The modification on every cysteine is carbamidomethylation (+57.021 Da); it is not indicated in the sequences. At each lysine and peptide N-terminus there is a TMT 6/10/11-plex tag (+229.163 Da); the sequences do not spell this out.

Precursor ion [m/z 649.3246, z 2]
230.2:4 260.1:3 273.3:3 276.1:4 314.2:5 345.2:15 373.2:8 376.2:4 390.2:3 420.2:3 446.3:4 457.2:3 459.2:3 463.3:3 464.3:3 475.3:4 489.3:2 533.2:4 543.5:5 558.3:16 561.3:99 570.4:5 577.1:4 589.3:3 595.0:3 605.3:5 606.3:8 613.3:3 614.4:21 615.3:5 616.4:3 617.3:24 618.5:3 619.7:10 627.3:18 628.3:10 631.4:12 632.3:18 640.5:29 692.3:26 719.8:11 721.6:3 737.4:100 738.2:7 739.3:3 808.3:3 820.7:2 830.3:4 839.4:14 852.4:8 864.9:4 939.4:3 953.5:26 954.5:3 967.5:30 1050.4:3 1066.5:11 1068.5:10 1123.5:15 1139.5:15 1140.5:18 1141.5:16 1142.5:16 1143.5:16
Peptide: DTDMFQVGR - 99%
Mods: only the fixed ones | Molecular formula: C52[13C]4H89N14[15N]O18S | Calculated monoisotopic mass: 1296.6335 Da | Share of listed intensity explained: 55% | Cleavages seen: 8 of 8 | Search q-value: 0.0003 | Source protein: E3 ubiquitin-protein ligase pellino homolog 2 (PELI2, Q9HAT8) | Organism: Homo sapiens | Observed mass: 1296.635 Da
Peak assignments:
230.2 4 y4²⁺
260.1 3 unassigned
273.3 3 unassigned
276.1 4 unassigned
314.2 5 y3-NH3
345.2 15 b1
373.2 8 unassigned
376.2 4 unassigned
390.2 3 unassigned
420.2 3 unassigned
446.3 4 b2
457.2 3 unassigned
459.2 3 y4
463.3 3 unassigned
464.3 3 unassigned
475.3 4 unassigned
489.3 2 unassigned
533.2 4 unassigned
543.5 5 unassigned
558.3 16 unassigned
561.3 99 b3
570.4 5 unassigned
577.1 4 unassigned
589.3 3 y5-NH3
595.0 3 unassigned
605.3 5 unassigned
606.3 8 y5
613.3 3 unassigned
614.4 21 unassigned
615.3 5 unassigned
616.4 3 unassigned
617.3 24 unassigned
618.5 3 unassigned
619.7 10 unassigned
627.3 18 unassigned
628.3 10 unassigned
631.4 12 unassigned
632.3 18 unassigned
640.5 29 prec-H2O²⁺
692.3 26 b4
719.8 11 unassigned
721.6 3 unassigned
737.4 100 y6
738.2 7 y6 isotope
739.3 3 unassigned
808.3 3 unassigned
820.7 2 unassigned
830.3 4 unassigned
839.4 14 b5
852.4 8 y7
864.9 4 unassigned
939.4 3 unassigned
953.5 26 y8
954.5 3 y8 isotope
967.5 30 b6
1050.4 3 unassigned
1066.5 11 b7
1068.5 10 unassigned
1123.5 15 b8
1139.5 15 unassigned
1140.5 18 unassigned
1141.5 16 unassigned
1142.5 16 unassigned
1143.5 16 unassigned

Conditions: The material is from Homo sapiens. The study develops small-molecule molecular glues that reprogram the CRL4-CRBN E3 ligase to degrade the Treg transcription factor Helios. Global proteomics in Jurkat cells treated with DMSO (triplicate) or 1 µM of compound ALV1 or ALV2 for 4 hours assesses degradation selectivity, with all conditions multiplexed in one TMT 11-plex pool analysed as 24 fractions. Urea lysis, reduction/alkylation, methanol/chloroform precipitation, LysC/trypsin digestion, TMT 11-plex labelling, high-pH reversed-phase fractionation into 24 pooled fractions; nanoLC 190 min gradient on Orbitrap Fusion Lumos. Cleavage enzyme: trypsin. The instrument was Orbitrap Fusion Lumos, and the fragmentation method was CID. MS2 resolution: low (0.5 m/z tolerance).